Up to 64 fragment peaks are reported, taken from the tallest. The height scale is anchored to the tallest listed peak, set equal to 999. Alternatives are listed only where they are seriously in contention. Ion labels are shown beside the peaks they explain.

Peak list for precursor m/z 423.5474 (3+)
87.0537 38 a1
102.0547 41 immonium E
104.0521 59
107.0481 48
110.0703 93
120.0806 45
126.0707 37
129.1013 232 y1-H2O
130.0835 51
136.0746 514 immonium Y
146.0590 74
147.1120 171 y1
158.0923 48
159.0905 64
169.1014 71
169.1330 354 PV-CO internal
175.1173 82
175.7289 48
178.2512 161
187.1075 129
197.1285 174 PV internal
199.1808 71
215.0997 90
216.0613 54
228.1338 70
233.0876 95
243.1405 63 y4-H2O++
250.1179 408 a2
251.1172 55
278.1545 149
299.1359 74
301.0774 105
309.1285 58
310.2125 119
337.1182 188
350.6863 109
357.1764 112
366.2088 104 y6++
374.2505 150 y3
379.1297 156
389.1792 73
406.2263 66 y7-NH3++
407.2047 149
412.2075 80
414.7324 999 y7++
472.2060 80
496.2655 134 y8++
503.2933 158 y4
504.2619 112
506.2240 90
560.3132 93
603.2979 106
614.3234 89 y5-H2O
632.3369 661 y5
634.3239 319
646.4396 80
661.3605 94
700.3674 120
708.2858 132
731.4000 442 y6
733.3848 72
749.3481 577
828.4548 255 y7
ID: NYYPVEEARK
Confidence in the match: confident
Formula: C57H85N15O18; Calculated mass: 1267.6197 Da; Error: +0.5 ppm; Explained intensity: 52%; Backbone bonds with an ion: 7 of 9; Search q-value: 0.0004; Residues the ladder does not order: N1-Y2, A8-R9

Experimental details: Experimental condition: organism: Saccharomyces cerevisiae. Cleavage enzyme: trypsin. Frag. method: HCD.